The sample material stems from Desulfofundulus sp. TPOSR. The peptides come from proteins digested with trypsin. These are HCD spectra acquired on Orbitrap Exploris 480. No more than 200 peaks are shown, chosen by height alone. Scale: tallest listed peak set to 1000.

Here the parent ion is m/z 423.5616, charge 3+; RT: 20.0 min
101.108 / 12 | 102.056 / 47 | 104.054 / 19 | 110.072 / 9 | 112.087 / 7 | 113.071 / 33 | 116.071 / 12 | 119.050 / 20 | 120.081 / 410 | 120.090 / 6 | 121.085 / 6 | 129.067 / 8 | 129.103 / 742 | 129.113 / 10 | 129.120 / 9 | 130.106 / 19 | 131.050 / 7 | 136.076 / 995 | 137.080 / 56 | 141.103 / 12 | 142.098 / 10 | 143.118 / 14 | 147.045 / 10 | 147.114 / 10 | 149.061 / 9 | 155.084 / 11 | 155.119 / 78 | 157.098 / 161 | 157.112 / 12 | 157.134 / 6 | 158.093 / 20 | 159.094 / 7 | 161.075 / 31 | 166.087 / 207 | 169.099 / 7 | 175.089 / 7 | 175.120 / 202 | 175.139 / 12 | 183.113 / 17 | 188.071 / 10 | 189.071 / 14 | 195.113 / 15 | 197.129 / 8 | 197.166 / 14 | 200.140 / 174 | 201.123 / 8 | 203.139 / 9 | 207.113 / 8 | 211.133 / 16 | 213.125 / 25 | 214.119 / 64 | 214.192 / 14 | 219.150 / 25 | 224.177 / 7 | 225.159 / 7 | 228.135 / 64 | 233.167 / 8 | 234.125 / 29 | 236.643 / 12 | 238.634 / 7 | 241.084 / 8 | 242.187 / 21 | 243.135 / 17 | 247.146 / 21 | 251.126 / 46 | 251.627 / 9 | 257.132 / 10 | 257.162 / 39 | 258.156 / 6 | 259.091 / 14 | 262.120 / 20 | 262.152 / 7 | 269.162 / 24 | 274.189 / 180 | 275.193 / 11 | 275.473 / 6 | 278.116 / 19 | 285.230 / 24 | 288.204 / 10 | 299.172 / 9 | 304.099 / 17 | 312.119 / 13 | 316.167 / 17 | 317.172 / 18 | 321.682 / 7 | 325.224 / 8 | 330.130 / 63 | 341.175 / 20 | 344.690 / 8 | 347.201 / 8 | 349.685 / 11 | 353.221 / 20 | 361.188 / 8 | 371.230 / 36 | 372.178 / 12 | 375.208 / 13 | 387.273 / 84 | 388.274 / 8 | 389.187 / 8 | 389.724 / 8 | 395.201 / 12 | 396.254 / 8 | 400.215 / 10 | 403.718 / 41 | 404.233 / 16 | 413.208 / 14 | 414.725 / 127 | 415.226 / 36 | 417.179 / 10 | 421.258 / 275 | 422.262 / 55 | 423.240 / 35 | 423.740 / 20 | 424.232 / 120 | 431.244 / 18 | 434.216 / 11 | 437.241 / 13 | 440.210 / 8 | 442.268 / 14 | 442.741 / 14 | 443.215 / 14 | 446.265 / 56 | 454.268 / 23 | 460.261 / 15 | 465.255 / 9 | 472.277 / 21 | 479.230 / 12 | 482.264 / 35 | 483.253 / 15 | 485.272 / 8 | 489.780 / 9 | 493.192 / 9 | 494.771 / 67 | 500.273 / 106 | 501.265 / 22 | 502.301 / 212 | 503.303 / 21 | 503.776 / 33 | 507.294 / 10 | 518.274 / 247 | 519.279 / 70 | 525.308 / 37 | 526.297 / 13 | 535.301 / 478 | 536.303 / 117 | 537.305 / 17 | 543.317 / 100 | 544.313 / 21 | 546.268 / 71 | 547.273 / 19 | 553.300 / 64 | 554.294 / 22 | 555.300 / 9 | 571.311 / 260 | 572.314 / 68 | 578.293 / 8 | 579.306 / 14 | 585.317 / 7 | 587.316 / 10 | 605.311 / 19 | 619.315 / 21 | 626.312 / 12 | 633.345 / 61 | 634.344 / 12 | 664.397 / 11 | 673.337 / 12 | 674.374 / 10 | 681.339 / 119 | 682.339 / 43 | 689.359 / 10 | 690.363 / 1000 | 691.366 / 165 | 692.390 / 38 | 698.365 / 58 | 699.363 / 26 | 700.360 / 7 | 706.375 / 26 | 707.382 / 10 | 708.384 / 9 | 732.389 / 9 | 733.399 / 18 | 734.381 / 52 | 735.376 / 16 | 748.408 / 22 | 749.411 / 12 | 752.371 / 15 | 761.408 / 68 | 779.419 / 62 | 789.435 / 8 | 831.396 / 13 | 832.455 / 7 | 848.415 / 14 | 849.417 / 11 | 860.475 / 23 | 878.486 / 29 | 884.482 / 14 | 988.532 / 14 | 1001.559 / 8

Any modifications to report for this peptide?
Nope.

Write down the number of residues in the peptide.
Peptide length = 10 residues.

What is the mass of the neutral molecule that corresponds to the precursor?
M = (m/z − 1.00728) × 3 = 1267.663 Da.

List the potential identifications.
- KIEEAYNFVR: 99%

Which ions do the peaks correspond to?
101.11 a1, 102.06 imm. E, 112.09 imm. R-NH3, 120.08 imm. F, 121.09 imm. F isotope, 129.11 imm. R, 136.08 imm. Y, 137.08 imm. Y isotope, 158.09 y1-NH3, 175.12 y1, 211.13 y3++, 214.19 a2, 219.15 internal FV-CO, 224.18 b2-H2O, 225.16 b2-NH3, 234.13 internal NF-CO, 242.19 b2, 243.14 internal IE, 247.15 internal FV, 257.16 y2-NH3, 262.12 internal NF, 274.19 y2, 275.19 y2 isotope, 278.12 internal YN, 312.12 internal EEA-H2O, 330.13 internal EEA, 341.18 y5-NH3++, 349.69 y5++, 353.22 b3-H2O, 361.19 internal NFV, 371.23 b3, 372.18 internal IEE, 404.23 y3-NH3, 421.26 y3, 422.26 y3 isotope, 443.22 internal IEEA, 472.28 a4, 482.26 b4-H2O, 493.19 internal EEAY, 500.27 b4, 518.27 y4-NH3, 519.28 y4-NH3 isotope, 535.30 y4, 536.30 y4 isotope, 537.31 y4 2nd isotope, 543.32 a5, 553.30 b5-H2O, 571.31 b5, 572.31 b5 isotope, 681.34 y5-NH3, 682.34 y5-NH3 isotope, 698.37 y5, 699.36 y5 isotope, 706.38 a6, 707.38 a6 isotope, 708.38 a6 2nd isotope, 734.38 b6, 752.37 y6-NH3, 831.40 b7-NH3, 848.42 b7, 849.42 b7 isotope

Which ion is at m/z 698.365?
The signal at m/z 698.365 corresponds to y5, namely the last 5 residues (YNFVR), charge 1+.